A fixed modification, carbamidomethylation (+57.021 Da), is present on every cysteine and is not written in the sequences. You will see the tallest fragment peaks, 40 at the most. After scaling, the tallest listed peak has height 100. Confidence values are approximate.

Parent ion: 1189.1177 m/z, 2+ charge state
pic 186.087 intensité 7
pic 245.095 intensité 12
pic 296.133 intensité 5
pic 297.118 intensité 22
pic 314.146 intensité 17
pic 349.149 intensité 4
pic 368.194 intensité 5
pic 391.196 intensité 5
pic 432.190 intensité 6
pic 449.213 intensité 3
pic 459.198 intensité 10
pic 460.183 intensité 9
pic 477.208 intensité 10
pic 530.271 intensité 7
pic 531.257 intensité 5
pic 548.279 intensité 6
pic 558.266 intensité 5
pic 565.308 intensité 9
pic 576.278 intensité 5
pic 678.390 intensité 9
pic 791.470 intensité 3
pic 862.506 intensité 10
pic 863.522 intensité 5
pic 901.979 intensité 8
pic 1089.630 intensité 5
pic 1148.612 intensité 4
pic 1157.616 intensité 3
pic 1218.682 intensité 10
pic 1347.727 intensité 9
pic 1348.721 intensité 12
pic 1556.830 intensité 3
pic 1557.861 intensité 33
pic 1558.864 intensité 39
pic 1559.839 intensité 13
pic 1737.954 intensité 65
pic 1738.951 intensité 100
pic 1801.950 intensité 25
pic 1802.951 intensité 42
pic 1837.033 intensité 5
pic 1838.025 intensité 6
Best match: QGQYVPM(ox)PIEEQVAIIYAGVR, 99%
Precursor mass error: +2.6 ppm; Matched intensity: 85%; Bond coverage: 12 of 20; Neutral mass: 2376.221 Da
Ion assignments: {"186.087": "b(2)", "296.133": "b(3)-H2O", "297.118": "b(3)-NH3", "314.146": "b(3)", "349.149": "internal GQY", "391.196": "internal QYV", "449.213": "a(4)", "459.198": "b(4)-H2O", "460.183": "b(4)-NH3", "477.208": "b(4)", "548.279": "y(5)-NH3", "558.266": "b(5)-H2O", "565.308": "y(5)", "576.278": "b(5)", "678.390": "y(6)", "791.470": "y(7)", "862.506": "y(8)", "1089.630": "y(10)", "1218.682": "y(11)", "1347.727": "y(12)", "1348.721": "y(12) isotope", "1557.861": "y(14)", "1558.864": "y(14) isotope", "1737.954": "y(16)-CH4SO", "1738.951": "y(16)-CH4SO isotope", "1801.950": "y(16)", "1802.951": "y(16) isotope"}

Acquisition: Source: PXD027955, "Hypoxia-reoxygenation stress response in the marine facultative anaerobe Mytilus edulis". Sample organism: Mytilus edulis. Experimental condition: material: digestive gland mitochondria; extract: phosphoprotein enrichment; treatment: normoxic control. The proteins underwent trypsin digestion. Tandem mass spectra were obtained on Q Exactive.